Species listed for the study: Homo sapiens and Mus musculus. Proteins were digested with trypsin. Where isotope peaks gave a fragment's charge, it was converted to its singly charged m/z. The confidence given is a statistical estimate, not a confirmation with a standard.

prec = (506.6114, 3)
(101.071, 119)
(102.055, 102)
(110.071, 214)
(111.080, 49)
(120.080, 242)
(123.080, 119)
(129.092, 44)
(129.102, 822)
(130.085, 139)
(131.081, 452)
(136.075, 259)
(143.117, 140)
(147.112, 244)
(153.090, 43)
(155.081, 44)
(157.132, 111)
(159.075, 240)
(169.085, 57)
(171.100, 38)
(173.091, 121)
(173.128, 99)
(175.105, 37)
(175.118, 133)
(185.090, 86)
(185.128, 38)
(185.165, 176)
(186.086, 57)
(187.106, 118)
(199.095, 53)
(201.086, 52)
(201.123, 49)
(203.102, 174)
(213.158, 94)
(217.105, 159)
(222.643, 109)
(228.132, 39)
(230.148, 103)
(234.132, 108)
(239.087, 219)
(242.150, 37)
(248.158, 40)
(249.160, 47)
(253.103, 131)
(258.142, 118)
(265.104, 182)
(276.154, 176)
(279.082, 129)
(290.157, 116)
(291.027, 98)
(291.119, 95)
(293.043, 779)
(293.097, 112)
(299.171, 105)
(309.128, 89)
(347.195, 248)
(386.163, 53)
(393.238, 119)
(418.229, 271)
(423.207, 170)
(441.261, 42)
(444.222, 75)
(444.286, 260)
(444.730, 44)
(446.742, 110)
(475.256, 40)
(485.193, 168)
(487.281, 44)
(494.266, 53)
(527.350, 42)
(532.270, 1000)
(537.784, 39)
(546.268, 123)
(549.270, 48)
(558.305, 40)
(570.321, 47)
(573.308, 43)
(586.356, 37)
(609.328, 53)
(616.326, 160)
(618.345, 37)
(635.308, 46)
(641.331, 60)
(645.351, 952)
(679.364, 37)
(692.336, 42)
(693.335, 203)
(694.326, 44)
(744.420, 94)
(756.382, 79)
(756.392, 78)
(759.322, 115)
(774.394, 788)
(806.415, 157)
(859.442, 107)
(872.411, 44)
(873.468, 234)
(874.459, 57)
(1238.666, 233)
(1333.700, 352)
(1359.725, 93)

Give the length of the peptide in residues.
15 residues long.

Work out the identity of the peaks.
[(147.112, "y1"), (276.154, "y2"), (347.195, "y3"), (418.229, "y4"), (532.270, "y5"), (645.351, "y6"), (744.420, "y7"), (859.442, "y8"), (1359.725, "y13"), (159.075, "b2"), (487.281, "b5"), (774.394, "b8"), (873.468, "b9"), (129.102, "y1-H2O"), (130.085, "y1-NH3"), (258.142, "y2-H2O"), (570.321, "b6-H2O"), (756.392, "b8-H2O"), (131.081, "a2"), (299.171, "INA internal"), (386.163, "NAAE internal"), (102.055, "E immonium")]

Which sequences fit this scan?
SATKVTADVINAAEK - 0.99